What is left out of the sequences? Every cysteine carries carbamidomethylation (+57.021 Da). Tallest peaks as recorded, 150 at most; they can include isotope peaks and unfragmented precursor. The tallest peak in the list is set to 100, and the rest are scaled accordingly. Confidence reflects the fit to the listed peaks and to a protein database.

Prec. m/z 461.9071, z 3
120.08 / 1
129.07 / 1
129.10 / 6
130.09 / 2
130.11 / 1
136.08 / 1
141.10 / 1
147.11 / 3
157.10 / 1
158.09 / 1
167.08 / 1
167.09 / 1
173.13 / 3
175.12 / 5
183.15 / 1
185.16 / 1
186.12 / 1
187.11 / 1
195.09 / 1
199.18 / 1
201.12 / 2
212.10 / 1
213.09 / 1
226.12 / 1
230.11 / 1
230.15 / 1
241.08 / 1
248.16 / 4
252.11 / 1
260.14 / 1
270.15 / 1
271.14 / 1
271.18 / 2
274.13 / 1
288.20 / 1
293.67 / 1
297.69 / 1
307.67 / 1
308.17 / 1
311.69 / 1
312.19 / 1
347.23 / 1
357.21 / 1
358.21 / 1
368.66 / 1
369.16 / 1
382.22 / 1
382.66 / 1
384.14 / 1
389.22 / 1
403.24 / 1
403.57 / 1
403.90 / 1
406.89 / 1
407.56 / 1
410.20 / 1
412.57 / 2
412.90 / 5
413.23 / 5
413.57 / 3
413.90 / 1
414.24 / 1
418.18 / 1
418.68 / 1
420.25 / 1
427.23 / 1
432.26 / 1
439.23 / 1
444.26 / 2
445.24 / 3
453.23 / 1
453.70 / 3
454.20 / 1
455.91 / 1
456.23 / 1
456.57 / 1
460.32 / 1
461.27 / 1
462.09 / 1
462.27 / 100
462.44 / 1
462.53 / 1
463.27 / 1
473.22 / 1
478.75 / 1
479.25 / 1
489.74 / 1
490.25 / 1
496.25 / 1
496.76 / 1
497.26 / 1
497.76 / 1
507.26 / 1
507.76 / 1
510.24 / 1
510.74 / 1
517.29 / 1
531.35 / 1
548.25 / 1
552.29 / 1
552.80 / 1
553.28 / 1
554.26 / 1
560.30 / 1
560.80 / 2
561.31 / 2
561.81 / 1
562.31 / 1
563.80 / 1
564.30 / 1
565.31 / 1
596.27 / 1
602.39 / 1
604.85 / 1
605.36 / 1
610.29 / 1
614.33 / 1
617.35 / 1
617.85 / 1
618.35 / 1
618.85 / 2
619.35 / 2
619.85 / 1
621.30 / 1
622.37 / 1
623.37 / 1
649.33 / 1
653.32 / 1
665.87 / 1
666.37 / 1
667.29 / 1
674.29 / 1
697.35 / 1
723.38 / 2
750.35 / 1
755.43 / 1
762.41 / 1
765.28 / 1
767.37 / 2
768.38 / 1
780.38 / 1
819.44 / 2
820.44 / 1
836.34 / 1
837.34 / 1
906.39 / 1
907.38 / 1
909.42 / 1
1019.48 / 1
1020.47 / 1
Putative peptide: QELGHGCAALVTK
Chance of being right: 0.99
Modifications: only the fixed ones
Precursor error: +1.3 ppm
Share of listed intensity explained: 19%
From protein: Talin-1 (TLN1, Q9Y490)
Residues: 1921-1933
Cleavage: one end was not made by the enzyme
Explained peaks:
- y1-H2O, 129.10
- y1-NH3, 130.09
- y1-H2O 13C, 130.11
- y1, 147.11
- a2, 230.11
- y2-H2O, 230.15
- b2-NH3, 241.08
- y2, 248.16
- GHG internal, 252.11
- b5-H2O^2+, 274.13
- y3, 347.23
- b7-H2O^2+, 382.66
- b4-H2O, 410.20
- b8-H2O^2+, 418.18
- b8-H2O^2+ 13C, 418.68
- b9-H2O^2+, 453.70
- b9-H2O^2+ 13C, 454.20
- prec-H2O^3+, 455.91
- prec-NH3^3+, 456.23
- prec-NH3^3+ 13C, 456.57
- y9^2+, 478.75
- y9^2+ 13C, 479.25
- y10^2+, 507.26
- y10^2+ 13C, 507.76
- b10-H2O^2+, 510.24
- b10-H2O^2+ 13C, 510.74
- y5, 531.35
- b5-NH3, 548.25
- y11^2+, 563.80
- y11^2+ 13C, 564.30
- y6, 602.39
- b12-H2O^2+, 610.29
- y7, 762.41
- b7-NH3, 765.28
- y8, 819.44
- y8 13C, 820.44
- b8-NH3, 836.34
- b8-NH3 13C, 837.34
- b9-H2O, 906.39
- b9-NH3, 907.38
- b10-H2O, 1019.48
- b10-NH3, 1020.47

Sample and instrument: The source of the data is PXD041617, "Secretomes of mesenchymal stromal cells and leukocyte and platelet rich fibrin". Organism: Homo sapiens. Conditions of this sample: material: L-PRF conditioned medium; extract: conditioned medium, 3 kDa ultrafiltration. Enzyme used for proteolysis: trypsin. The fragmentation method was HCD, and the measurements were made on LTQ Orbitrap Elite.